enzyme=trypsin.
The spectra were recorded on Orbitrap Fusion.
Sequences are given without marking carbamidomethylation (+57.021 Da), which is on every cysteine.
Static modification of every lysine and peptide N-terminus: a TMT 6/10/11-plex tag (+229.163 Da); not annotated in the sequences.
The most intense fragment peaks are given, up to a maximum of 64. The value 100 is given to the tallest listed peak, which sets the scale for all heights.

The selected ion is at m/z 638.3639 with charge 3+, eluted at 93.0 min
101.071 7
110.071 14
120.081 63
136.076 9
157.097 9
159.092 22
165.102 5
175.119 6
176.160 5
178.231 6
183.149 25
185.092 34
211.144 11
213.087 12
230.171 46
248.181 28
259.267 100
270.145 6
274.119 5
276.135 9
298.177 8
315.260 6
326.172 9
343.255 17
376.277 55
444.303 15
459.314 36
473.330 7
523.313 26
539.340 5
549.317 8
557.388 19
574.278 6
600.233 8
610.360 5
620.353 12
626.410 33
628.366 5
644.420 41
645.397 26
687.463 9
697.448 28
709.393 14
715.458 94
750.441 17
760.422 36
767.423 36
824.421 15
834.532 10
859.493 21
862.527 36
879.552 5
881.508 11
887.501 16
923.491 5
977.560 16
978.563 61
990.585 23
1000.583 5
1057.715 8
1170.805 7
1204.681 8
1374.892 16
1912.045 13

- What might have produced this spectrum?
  {"ITLSAFQVDWM[+15.9949]K": 0.90}

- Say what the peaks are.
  {"y1": 376.277, "y2": 523.313, "y3": 709.393, "y4": 824.421, "y5": 923.491, "b1": 343.255, "b2": 444.303, "b3": 557.388, "b4": 644.420, "b5": 715.458, "b6": 862.527, "b7": 990.585, "b9": 1204.681, "y2-64": 459.314, "y3-64": 645.397, "y4-64": 760.422, "y5-64": 859.493, "b4-18": 626.410, "b5-18": 697.448, "a1": 315.260, "a5": 687.463, "a6": 834.532, "internal FQ": 276.135, "immonium Q": 101.071, "immonium F": 120.081, "immonium W": 159.092, "cleaved tag": 230.171}

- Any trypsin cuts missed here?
  Zero.

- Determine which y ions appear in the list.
  y1, y2, y3, y4 and y5.